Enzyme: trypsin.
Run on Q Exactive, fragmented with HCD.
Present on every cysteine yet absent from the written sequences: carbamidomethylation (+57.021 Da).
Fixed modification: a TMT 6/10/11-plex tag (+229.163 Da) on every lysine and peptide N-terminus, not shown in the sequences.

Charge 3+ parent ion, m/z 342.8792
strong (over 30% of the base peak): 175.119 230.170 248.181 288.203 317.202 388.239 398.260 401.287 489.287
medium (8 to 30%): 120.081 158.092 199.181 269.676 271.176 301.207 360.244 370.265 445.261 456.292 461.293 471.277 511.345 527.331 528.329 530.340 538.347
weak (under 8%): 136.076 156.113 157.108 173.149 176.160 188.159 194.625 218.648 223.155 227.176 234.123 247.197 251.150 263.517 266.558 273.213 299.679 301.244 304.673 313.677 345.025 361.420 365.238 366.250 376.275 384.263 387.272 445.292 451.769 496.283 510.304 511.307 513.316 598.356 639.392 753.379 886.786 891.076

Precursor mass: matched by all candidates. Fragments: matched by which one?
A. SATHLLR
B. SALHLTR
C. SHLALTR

The answer is A, SATHLLR. b and y ions with a match: 10 for A, 4 for B and 2 for C.

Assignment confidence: near certain
Fragment ions: 175.119 = y1; 230.170 = whole tag; 401.287 = y3; 388.239 = b2; 489.287 = b3; 288.203 = y2; 317.202 = b1; 158.092 = y1-17; 360.244 = a2; 471.277 = b3-18; 461.293 = a3; 271.176 = y2-17; 269.676 = y4^2; 538.347 = y4; 199.181 = LL-28 internal; 251.150 = HL internal; 313.677 = b4^2; 223.155 = HL-28 internal; 639.392 = y5; 227.176 = LL internal; 384.263 = y3-17; 157.108 = y1-18; 304.673 = b4-18^2